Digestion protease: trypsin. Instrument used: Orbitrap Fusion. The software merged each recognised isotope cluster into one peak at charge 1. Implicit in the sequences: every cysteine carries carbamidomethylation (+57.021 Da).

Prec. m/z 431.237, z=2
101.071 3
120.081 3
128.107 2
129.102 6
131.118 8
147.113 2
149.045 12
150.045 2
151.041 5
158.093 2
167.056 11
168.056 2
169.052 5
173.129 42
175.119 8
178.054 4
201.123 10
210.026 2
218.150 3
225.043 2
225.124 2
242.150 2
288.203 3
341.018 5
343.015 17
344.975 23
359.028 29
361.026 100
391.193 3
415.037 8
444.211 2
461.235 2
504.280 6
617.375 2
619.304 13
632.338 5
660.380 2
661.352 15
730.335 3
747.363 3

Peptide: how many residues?
The peptide is 8 residues long.

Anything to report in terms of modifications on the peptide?
No, none.

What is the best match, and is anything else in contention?
TVSLNEAK [high]

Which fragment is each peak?
129.102 -> y1-H2O, 147.113 -> y1, 173.129 -> a2, 201.123 -> b2, 218.150 -> y2, 444.211 -> y4-NH3, 461.235 -> y4, 661.352 -> y6

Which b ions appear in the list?
b2.

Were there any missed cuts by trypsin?
No, none.